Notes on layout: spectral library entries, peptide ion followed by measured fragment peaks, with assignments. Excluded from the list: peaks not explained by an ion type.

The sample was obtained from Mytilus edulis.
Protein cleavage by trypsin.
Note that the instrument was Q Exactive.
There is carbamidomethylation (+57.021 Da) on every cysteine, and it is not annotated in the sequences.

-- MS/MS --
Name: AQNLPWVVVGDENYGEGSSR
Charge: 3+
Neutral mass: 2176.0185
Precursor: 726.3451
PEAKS
592.2657 [1.000] (y6+)
1170.4663 [0.962] (y11+)
284.1383 [0.493] (int PW)
200.1028 [0.463] (b2+)
1269.5354 [0.435] (y12+)
175.1190 [0.427] (y1+)
406.2046 [0.422] (y4+)
314.1450 [0.415] (b3+)
809.4318 [0.394] (b7+)
869.3731 [0.390] (y8+)
383.2078 [0.368] (int PWV)
755.3346 [0.357] (y7+)
998.4211 [0.293] (y9+)
1113.4470 [0.241] (y10+)
1368.6117 [0.234] (y13+)
482.2731 [0.224] (int PWVV)
427.2302 [0.211] (b4+)
1153.4496 [0.114] (y11-NH3+)
183.0758 [0.114] (b2-NH3+)
325.1857 [0.113] (int NLP)
159.0917 [0.110] (Imm-W)
256.1442 [0.107] (int PW-CO)
399.2354 [0.103] (a4+)
990.5433 [0.102] (b9-NH3+)
535.2482 [0.095] (y5+)
710.3602 [0.092] (b6+)
Probability: 99%

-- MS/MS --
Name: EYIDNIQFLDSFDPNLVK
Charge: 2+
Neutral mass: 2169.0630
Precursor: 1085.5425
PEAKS
570.3590 [1.000] (y5+)
1295.6665 [0.269] (y11+ 13C)
325.1853 [0.263] (int PNL)
265.1172 [0.252] (a2+)
1294.6628 [0.203] (y11+)
1405.6986 [0.203] (y12-NH3+)
1034.5165 [0.199] (y9+)
293.1124 [0.197] (b2+)
1423.7197 [0.195] (y12+ 13C)
343.1605 [0.190] (int IDN)
919.4904 [0.167] (y8+)
1147.6017 [0.165] (y10+)
1422.7142 [0.161] (y12+)
212.1025 [0.159] (int PN)
730.3359 [0.125] (b6-H2O+)
424.2535 [0.104] (int PNLV)
618.2382 [0.103] (b5-NH3+)
388.1877 [0.102] (b3-H2O+)
230.0763 [0.090] (int DN)
685.3840 [0.083] (y6+)
229.1172 [0.078] (int ID)
748.3494 [0.068] (b6+)
635.2653 [0.063] (b5+)
1404.7031 [0.059] (y12-H2O+)
275.1007 [0.057] (b2-H2O+)
246.1806 [0.053] (y2+)
521.2234 [0.052] (b4+)
617.2553 [0.051] (b5-H2O+)
832.4521 [0.031] (y7+)
503.2076 [0.029] (b4-H2O+)
553.3337 [0.027] (y5-NH3+)
1535.7927 [0.026] (y13+)
200.1385 [0.026] (int NI-CO)
392.1785 [0.025] (int YID)
327.1310 [0.024] (int DPN)
228.1323 [0.024] (int NI)
456.2427 [0.024] (int IDNI)
406.1950 [0.024] (b3+)
Probability: 99%

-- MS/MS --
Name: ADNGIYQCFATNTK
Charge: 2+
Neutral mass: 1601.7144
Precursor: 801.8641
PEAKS
1132.5079 [1.000] (y9+)
841.3897 [0.404] (y7+)
358.1354 [0.403] (b4+)
136.0755 [0.361] (Imm-Y)
463.2523 [0.292] (y4+)
952.4203 [0.239] (y8-NH3+)
969.4382 [0.232] (y8+)
534.2903 [0.211] (y5+)
681.3574 [0.208] (y6+)
129.1021 [0.172] (y1-H2O+)
362.2050 [0.161] (y3+)
120.0807 [0.157] (Imm-F)
147.1124 [0.130] (y1+)
287.0976 [0.114] (int DNG)
248.1591 [0.109] (y2+)
172.0710 [0.108] (int NG)
285.1545 [0.106] (int NGI)
340.1237 [0.106] (b4-H2O+)
1114.4878 [0.103] (y9-H2O+)
292.1281 [0.101] (int YQ)
951.4323 [0.095] (y8-H2O+)
1245.5979 [0.088] (y10+)
452.1602 [0.086] (int YQC)
289.0954 [0.086] (int QC)
345.1748 [0.085] (y3-NH3+)
1302.6317 [0.057] (y11+)
187.0710 [0.051] (b2+)
454.1923 [0.049] (b5-NH3+)
379.1437 [0.046] (int CFA)
824.3587 [0.045] (y7-NH3+)
Probability: 99%